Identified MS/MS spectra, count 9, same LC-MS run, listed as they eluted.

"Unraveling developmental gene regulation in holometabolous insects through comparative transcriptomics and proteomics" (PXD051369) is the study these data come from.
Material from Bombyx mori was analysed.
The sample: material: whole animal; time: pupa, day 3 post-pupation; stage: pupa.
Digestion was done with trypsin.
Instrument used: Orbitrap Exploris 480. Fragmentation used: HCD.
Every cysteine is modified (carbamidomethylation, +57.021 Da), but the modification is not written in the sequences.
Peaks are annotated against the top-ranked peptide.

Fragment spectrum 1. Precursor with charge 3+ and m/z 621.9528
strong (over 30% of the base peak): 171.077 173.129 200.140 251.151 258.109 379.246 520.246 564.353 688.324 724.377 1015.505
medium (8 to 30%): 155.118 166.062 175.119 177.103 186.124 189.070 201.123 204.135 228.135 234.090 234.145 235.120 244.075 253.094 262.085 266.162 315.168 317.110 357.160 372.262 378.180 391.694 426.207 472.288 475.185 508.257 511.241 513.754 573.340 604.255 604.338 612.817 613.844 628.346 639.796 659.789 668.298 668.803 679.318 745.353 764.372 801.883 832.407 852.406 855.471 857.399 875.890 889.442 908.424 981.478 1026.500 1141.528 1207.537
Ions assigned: [(688.32, "y13²⁺"), (228.14, "y4-NH3²⁺"), (234.09, "a2"), (573.34, "y5"), (639.80, "y12²⁺"), (889.44, "y9"), (175.12, "y1"), (262.09, "b2"), (1026.50, "y10"), (1141.53, "y11"), (244.08, "b2-H2O"), (801.88, "y15²⁺"), (745.35, "y14²⁺"), (472.29, "y4"), (679.32, "y13-H2O²⁺"), (317.11, "internal GSGD"), (357.16, "b3-H2O"), (832.41, "y8"), (852.41, "y16²⁺"), (513.75, "y10²⁺")]
Leading candidate: CTLNPHDHGSGDTPISR - very high
Backbone bonds with an ion: 12 of 16; Order not shown by the fragments: S10-D12, P14-S16

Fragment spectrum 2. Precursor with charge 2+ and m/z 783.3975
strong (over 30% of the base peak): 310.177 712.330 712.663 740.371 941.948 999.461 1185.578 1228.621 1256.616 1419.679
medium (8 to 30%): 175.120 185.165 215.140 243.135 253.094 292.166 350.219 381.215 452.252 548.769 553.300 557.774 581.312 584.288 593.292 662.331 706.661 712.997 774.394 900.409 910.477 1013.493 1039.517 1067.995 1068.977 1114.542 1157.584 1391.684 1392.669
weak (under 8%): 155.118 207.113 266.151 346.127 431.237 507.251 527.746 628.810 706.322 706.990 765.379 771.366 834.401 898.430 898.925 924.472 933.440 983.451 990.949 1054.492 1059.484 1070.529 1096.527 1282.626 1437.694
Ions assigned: [(1256.62, "b11"), (310.18, "y2"), (1228.62, "a11"), (1419.68, "b12"), (1185.58, "b10"), (381.22, "y3"), (1391.68, "a12"), (548.77, "b9-H2O²⁺"), (900.41, "b7"), (1114.54, "b9"), (557.77, "b9²⁺"), (1013.49, "b8"), (584.29, "b10-H2O²⁺"), (774.39, "prec-H2O²⁺"), (452.25, "y4"), (662.33, "y11²⁺"), (1157.58, "a10"), (292.17, "y2-H2O"), (593.29, "b10²⁺"), (243.14, "b2"), (215.14, "a2"), (553.30, "y5"), (1096.53, "b9-H2O"), (507.25, "b8²⁺"), (628.81, "b11²⁺"), (771.37, "b6"), (924.47, "y8")]
Leading candidate: LENEREELTAAYK - very high
Backbone bonds with an ion: 9 of 12; Source protein: Paramyosin (100174848, B3VTP0); Order not shown by the fragments: L1-E2, N3-R5

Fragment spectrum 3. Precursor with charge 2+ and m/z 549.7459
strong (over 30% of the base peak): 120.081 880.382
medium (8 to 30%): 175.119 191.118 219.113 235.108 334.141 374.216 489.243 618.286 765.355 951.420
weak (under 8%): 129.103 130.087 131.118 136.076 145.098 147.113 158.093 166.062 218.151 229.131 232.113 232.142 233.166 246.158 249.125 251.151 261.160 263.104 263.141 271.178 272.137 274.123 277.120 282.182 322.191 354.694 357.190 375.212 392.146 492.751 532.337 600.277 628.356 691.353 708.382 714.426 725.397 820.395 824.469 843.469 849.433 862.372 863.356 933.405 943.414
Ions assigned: [(120.08, "imm(F)"), (880.38, "y7"), (191.12, "a2"), (765.36, "y6"), (175.12, "y1"), (951.42, "y8"), (618.29, "y5"), (235.11, "internal DF-CO"), (374.22, "y3"), (219.11, "b2"), (489.24, "y4"), (334.14, "b3"), (263.10, "internal DF"), (158.09, "y1-NH3"), (863.36, "y7-NH3"), (246.16, "y2"), (392.15, "internal DFE"), (357.19, "y3-NH3"), (862.37, "y7-H2O"), (600.28, "y5-H2O"), (933.41, "y8-H2O"), (277.12, "internal FE"), (229.13, "y2-NH3"), (249.13, "internal FE-CO")]
Leading candidate: FADFEDQAR - very high
Backbone bonds with an ion: 8 of 8; Source protein: GB1/RHD3-type G domain-containing protein (101742225, A0A8R1WMJ9); Order not shown by the fragments: none

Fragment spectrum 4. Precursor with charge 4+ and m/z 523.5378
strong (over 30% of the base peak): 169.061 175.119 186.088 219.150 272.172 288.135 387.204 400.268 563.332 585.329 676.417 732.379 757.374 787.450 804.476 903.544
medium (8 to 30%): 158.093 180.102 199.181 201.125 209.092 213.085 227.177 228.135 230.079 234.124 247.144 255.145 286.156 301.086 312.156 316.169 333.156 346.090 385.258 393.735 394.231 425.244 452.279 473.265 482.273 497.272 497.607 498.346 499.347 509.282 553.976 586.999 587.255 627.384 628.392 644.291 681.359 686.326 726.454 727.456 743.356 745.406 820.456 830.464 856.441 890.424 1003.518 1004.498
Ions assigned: [(804.48, "y6"), (563.33, "y4"), (186.09, "b2"), (676.42, "y5"), (272.17, "y2"), (169.06, "b2-NH3"), (175.12, "y1"), (787.45, "y6-NH3"), (219.15, "internal FV-CO"), (400.27, "y3"), (903.54, "y7"), (745.41, "y12²⁺"), (553.98, "y14³⁺"), (394.23, "y6-NH3²⁺"), (681.36, "y11²⁺"), (228.14, "internal VQ"), (158.09, "a2"), (830.46, "y14²⁺"), (333.16, "b3"), (452.28, "y7²⁺"), (346.09, "internal DDD"), (497.61, "y12³⁺ M+1"), (255.15, "y2-NH3"), (497.27, "y12³⁺"), (587.00, "y15³⁺"), (247.14, "internal FV")]
Leading candidate: ANFVGLKDDDIVQLYKPR - very high
Backbone bonds with an ion: 12 of 17; Source protein: Ommochrome-binding protein (A0A8R1WIS7); Order not shown by the fragments: A1-N2, G5-L6, D8-I11

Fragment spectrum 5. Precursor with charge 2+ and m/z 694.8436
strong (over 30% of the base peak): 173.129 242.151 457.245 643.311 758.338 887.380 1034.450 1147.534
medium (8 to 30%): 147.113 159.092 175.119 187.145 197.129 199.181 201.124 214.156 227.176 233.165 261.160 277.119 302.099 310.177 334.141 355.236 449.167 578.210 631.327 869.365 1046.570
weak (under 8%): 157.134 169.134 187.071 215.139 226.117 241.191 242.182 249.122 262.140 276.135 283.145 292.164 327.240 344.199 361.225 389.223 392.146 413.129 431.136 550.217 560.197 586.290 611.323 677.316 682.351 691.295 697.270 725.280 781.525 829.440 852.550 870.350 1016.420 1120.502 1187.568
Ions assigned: [(242.15, "b3"), (1034.45, "y8"), (887.38, "y7"), (1147.53, "y9"), (643.31, "y5"), (457.25, "y3"), (758.34, "y6"), (147.11, "y1"), (310.18, "y2"), (199.18, "internal IL-CO"), (233.17, "internal LF-CO"), (449.17, "internal FEDG"), (869.37, "y7-H2O"), (302.10, "internal EDG"), (334.14, "internal GEF"), (277.12, "internal FE"), (227.18, "internal IL"), (261.16, "internal LF"), (214.16, "a3"), (355.24, "b4"), (249.12, "internal FE-CO"), (187.07, "internal GE"), (327.24, "a4"), (586.29, "y4"), (392.15, "internal FED"), (870.35, "y7-NH3")]
Leading candidate: GAILFEDGEFYK - very high
Backbone bonds with an ion: 9 of 11; Order not shown by the fragments: G1-I3

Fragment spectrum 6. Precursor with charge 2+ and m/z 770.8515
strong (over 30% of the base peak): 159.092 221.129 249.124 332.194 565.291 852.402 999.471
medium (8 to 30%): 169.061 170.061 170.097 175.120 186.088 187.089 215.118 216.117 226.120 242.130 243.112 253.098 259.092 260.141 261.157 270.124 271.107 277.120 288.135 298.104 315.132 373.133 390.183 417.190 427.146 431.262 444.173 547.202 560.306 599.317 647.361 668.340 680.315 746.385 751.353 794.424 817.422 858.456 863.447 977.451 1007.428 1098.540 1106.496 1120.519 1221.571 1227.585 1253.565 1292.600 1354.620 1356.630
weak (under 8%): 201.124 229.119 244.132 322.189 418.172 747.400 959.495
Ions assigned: [(159.09, "imm(W)"), (332.19, "y3"), (431.26, "y4"), (261.16, "y2"), (977.45, "y8"), (288.14, "b2"), (1253.57, "y10"), (270.12, "b2-H2O"), (746.39, "y6"), (560.31, "y5"), (1106.50, "y9"), (260.14, "a2"), (817.42, "y7"), (547.20, "internal ECAW"), (417.19, "b3-H2O"), (1354.62, "y11"), (244.13, "y2-NH3")]
Leading candidate: WTFECAWEVANK - very high
Backbone bonds with an ion: 10 of 11; Order not shown by the fragments: N11-K12

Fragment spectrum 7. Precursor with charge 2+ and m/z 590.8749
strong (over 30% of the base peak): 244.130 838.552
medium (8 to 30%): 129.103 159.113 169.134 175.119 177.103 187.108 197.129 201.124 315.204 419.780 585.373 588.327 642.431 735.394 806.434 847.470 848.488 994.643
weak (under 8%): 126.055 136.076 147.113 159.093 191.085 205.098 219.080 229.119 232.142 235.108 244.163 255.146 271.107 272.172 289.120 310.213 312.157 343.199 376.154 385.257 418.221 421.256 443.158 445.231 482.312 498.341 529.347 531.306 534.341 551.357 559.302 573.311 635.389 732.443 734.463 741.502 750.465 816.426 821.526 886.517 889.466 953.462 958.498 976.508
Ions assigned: [(838.55, "y7"), (244.13, "b3"), (159.11, "a2"), (187.11, "b2"), (315.20, "a4"), (994.64, "y9"), (642.43, "y5"), (175.12, "y1"), (419.78, "y7²⁺"), (169.13, "internal VP-CO"), (197.13, "internal VP"), (529.35, "y4"), (741.50, "y6"), (343.20, "b4"), (310.21, "internal PVI"), (821.53, "y7-NH3"), (551.36, "internal PVILQ")]
Leading candidate: SVGVPVILQLR - very high
Backbone bonds with an ion: 7 of 10; Source protein: S-formylglutathione hydrolase (A0A8R2AJN6); Order not shown by the fragments: S1-V2, L8-L10
Probable co-eluting peptide: DLM(+15.99)AFGIWGR/2 at m/z 591.29, with b2 229.12, y2 232.14, b3 376.15, y3 418.22, y4 531.31, y5 588.33, y6 735.39, y7 806.43

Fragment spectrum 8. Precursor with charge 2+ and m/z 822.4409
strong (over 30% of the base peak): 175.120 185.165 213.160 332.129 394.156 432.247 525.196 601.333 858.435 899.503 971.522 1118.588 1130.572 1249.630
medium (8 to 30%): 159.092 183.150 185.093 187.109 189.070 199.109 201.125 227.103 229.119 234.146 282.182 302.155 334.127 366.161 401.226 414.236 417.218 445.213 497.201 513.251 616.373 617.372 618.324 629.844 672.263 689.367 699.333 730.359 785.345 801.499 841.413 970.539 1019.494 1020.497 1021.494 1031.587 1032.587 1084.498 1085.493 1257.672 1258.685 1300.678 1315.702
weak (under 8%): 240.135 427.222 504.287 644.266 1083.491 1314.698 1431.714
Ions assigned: [(432.25, "y4"), (185.17, "a2"), (899.50, "y8"), (213.16, "b2"), (1130.57, "y10"), (618.32, "y5"), (970.54, "y9"), (401.23, "b4"), (1300.68, "y12"), (159.09, "imm(W)"), (302.16, "internal MGI"), (689.37, "y6"), (282.18, "internal APL"), (234.15, "y2"), (414.24, "y4-H2O"), (1431.71, "y13")]
Leading candidate: IVMGICAPLAWPTSK - very high
Backbone bonds with an ion: 10 of 14; Source protein: Metal transporter CNNM4 (A0A8R1WHP0); Order not shown by the fragments: I1-V2, P8-L9, P12-T13, S14-K15

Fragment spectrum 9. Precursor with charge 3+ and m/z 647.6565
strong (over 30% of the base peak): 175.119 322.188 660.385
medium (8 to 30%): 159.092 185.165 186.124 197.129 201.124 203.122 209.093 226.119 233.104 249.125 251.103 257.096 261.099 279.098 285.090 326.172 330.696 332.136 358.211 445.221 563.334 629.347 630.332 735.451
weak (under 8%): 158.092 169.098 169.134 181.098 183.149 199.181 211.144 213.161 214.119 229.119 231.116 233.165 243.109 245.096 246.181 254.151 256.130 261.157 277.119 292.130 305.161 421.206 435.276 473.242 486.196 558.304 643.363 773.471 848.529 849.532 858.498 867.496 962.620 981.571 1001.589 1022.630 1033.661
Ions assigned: [(660.39, "y5"), (322.19, "y2"), (175.12, "y1"), (330.70, "y5²⁺"), (251.10, "a2"), (226.12, "internal PQ"), (629.35, "y10²⁺"), (563.33, "y4"), (279.10, "b2"), (201.12, "internal DL-CO"), (229.12, "internal DL"), (435.28, "y3"), (292.13, "internal YQ"), (486.20, "internal NQQD"), (158.09, "y1-NH3"), (773.47, "y6"), (305.16, "y2-NH3"), (243.11, "internal QN"), (643.36, "y5-NH3"), (183.15, "internal IP-CO"), (1001.59, "y8"), (211.14, "internal IP")]
Leading candidate: DYYQNQQDLIPQIFR - very high
Backbone bonds with an ion: 9 of 14; Source protein: Uncharacterized protein (A0A8R2QWB4); Order not shown by the fragments: D1-Y2, Y3-N5, D8-L9